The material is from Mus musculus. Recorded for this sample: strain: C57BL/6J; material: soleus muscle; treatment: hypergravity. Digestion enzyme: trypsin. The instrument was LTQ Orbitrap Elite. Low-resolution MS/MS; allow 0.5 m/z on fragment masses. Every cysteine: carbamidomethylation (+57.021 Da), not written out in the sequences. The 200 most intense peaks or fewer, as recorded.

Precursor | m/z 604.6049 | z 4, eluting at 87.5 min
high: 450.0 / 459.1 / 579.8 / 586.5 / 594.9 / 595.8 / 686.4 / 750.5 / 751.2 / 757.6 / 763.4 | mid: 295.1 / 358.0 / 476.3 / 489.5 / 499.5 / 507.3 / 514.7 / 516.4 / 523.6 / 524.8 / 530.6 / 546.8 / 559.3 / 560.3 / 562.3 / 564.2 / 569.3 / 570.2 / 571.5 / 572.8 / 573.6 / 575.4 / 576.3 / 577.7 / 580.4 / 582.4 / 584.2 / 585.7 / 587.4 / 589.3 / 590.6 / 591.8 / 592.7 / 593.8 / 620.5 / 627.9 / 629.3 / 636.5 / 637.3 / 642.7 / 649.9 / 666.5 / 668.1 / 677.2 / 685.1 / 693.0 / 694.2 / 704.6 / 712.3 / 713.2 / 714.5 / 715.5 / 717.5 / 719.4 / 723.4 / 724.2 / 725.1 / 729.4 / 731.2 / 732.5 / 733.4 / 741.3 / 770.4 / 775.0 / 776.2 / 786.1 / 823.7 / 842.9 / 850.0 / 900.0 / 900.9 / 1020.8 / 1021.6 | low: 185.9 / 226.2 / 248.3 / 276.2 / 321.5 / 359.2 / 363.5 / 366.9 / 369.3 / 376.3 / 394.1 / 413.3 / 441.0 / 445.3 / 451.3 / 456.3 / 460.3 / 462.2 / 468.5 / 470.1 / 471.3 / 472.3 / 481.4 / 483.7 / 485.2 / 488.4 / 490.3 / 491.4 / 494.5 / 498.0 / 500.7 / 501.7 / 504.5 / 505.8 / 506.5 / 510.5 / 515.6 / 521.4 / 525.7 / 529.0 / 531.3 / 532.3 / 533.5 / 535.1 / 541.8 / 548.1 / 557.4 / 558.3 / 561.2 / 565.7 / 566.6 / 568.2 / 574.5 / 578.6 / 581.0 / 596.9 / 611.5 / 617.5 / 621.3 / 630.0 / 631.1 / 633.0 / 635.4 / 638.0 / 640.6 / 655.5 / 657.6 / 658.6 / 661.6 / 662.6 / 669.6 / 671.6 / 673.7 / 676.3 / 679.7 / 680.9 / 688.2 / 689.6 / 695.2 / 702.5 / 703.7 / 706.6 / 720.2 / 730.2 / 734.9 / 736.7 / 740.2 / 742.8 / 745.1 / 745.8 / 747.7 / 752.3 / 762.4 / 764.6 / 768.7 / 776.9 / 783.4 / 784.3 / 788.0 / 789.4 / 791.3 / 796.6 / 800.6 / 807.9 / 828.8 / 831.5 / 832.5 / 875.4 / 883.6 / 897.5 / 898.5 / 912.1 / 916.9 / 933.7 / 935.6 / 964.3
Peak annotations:
y(5): 576.3
y(10)(2+): 572.8
y(11)(2+) +I: 629.3
y(12)(2+) +L: 686.4
b(4): 476.3
b(6) +KQ: 732.5
b(10)(2+): 579.8
b(11)(2+) +I: 636.5
Top hit: FLSQKQDVVLIKN(deam)LLVSVQSR (35%)